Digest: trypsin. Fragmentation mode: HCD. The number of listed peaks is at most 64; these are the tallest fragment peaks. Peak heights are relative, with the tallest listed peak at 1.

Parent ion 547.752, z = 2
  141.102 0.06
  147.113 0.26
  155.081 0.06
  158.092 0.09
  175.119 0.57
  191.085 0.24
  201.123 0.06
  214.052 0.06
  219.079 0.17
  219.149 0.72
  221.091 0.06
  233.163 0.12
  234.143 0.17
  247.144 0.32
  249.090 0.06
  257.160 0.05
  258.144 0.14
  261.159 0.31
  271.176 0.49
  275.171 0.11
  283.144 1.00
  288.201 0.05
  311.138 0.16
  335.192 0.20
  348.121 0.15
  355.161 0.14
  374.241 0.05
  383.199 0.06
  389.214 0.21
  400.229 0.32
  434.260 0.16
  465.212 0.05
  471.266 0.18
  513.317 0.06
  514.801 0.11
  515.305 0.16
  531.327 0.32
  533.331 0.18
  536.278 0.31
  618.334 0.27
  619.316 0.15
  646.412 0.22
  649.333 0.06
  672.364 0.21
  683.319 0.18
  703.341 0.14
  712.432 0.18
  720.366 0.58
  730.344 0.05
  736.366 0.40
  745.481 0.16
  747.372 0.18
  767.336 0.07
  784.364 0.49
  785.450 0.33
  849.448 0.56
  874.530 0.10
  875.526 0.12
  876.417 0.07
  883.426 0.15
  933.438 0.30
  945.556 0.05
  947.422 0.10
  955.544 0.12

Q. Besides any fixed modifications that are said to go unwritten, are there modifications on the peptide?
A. Yes, this peptide carries oxidation on M4.

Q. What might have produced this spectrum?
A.
1. FYTM(+15.99)FNQK	confident

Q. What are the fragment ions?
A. y1 at 147.113; y2-H2O at 257.160; y2-NH3 at 258.144; y2 at 275.171; a2 at 283.144; b2 at 311.138; y3 at 389.214; y7-H2O++ at 465.212; y4 at 536.278; y5-CH4SO at 619.316; y5 at 683.319; y6-CH4SO at 720.366; y6-NH3 at 767.336; y6 at 784.364; y7-CH4SO at 883.426; y7 at 947.422